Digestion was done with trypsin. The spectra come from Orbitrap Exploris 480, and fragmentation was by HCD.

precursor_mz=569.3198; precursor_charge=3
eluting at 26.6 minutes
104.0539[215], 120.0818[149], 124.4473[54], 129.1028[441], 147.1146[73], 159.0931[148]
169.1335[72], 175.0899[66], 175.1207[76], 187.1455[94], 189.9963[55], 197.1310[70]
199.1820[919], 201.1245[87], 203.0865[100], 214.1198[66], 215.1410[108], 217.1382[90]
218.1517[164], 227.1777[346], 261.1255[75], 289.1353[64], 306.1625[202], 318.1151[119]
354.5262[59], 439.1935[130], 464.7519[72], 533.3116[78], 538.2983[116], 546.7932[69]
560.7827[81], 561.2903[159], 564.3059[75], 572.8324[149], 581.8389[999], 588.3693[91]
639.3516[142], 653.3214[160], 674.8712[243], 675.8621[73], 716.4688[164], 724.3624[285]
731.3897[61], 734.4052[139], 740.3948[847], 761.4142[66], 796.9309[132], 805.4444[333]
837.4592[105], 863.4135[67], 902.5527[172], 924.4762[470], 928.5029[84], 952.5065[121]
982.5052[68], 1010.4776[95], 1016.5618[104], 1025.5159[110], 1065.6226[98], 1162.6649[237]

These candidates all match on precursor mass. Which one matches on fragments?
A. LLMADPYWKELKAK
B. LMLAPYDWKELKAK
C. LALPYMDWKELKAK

Answer: A

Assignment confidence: 0.99
Fragment matches:
m/z 104.0539: imm(M)
m/z 129.1028: y_1-H2O
m/z 147.1146: y_1
m/z 159.0931: imm(W)
m/z 175.0899: internal-MA-CO
m/z 199.1820: a_2
m/z 201.1245: y_2-NH3
m/z 203.0865: internal-MA
m/z 218.1517: y_2
m/z 227.1777: b_2
m/z 261.1255: internal-PY
m/z 318.1151: internal-MAD
m/z 533.3116: y_8²⁺
m/z 572.8324: y_9-H2O²⁺
m/z 581.8389: y_9²⁺
m/z 588.3693: y_5
m/z 639.3516: y_10²⁺
m/z 674.8712: y_11²⁺
m/z 716.4688: y_6
m/z 731.3897: y_12-H2O²⁺
m/z 740.3948: y_12²⁺
m/z 796.9309: y_13²⁺
m/z 902.5527: y_7
m/z 1065.6226: y_8
m/z 1162.6649: y_9